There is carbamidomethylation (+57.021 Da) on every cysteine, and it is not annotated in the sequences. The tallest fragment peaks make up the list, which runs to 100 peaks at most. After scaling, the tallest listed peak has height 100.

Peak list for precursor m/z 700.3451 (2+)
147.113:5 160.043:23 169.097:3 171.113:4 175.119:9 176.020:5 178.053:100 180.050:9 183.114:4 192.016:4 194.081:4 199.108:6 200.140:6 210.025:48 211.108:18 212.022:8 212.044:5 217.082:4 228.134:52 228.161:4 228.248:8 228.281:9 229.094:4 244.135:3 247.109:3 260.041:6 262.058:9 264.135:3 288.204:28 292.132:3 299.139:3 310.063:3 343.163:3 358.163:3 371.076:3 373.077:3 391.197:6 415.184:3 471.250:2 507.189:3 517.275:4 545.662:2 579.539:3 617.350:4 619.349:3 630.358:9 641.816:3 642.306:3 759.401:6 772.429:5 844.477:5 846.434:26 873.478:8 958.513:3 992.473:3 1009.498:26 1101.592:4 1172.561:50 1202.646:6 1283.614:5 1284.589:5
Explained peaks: 175.12 y1 +R | 288.20 y2 +L | 517.28 y4 +ND | 630.36 y5 +L | 759.40 y6 +E | 846.43 y7 +S | 1009.50 y8 +Y | 1172.56 y9 +Y | 228.13 b2 +VQ | 391.20 b3 +Y | 992.47 y8-NH3 | 642.31 y10-NH3++ | 211.11 b2-NH3 | 200.14 a2 | 217.08 SE internal | 264.14 QY-CO internal | 292.13 QY internal | 343.16 LND internal
Leading candidate: VQYYSELNDLR (prob. 0.99)
Modifications: none; Formula: C62H94N16O21; Mass error: -1.6 ppm; Bonds covered: 8 of 10; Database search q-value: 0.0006

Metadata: Organism(s): Temnothorax nylanderi. Cleaved with trypsin. MS instrument: Q Exactive HF | fragmentation: HCD.